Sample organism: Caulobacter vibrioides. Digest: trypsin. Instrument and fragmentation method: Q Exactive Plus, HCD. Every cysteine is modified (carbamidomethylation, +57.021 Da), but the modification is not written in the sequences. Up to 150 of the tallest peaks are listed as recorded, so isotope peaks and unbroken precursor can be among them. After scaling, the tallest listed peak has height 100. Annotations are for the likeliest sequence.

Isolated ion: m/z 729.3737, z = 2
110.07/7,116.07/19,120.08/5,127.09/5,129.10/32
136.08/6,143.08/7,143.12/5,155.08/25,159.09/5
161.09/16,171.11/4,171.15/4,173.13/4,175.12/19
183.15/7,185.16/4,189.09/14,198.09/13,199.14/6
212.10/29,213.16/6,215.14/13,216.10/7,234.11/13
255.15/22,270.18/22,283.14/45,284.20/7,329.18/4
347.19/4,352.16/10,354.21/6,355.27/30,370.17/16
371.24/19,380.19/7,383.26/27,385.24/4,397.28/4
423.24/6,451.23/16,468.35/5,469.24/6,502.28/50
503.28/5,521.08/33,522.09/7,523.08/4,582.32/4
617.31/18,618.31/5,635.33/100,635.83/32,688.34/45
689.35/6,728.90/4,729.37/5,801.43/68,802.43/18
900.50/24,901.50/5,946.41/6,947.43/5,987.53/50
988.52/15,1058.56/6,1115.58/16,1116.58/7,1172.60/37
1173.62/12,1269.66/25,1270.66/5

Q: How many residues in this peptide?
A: Length: 15 residues.

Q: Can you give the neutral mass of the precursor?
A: That works out to 1456.733 Da: (m/z − 1.00728) × 2.

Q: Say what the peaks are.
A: 127.09 int. PG-CO | 155.08 int. PG | 161.09 a2 | 175.12 y1 | 185.16 int. VL-CO | 189.09 b2 | 198.09 int. GAS-H2O | 212.10 int. PGG | 213.16 int. VL | 216.10 int. GAS | 283.14 int. PGGA | 284.20 int. VLA | 354.21 y3-NH3 | 370.17 int. PGGAS | 371.24 y3 | 469.24 int. PGGASV | 502.28 y4 | 503.28 y4 isotope | 617.31 y5 | 618.31 y5 isotope | 635.33 y13^2+ | 635.83 y13^2+ isotope | 688.34 y6 | 689.35 y6 isotope | 729.37 precursor^2+ | 801.43 y7 | 802.43 y7 isotope | 900.50 y8 | 901.50 y8 isotope | 987.53 y9 | 988.52 y9 isotope | 1058.56 y10 | 1115.58 y11 | 1116.58 y11 isotope | 1172.60 y12 | 1269.66 y13 | 1270.66 y13 isotope

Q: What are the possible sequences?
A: STPGGASVLADMPVR, 0.99

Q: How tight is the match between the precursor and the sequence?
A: By calculation the m/z is 729.3745, which means an error of -1.1 ppm.

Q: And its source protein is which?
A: Signal peptide peptidase A (sppA, A0A0H3C8B4), residues 580 to 594.

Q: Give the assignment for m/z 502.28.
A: The peak at m/z 502.28 comes from y4, that is, the last 4 residues (MPVR), charge 1+.

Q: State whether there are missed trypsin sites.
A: None present.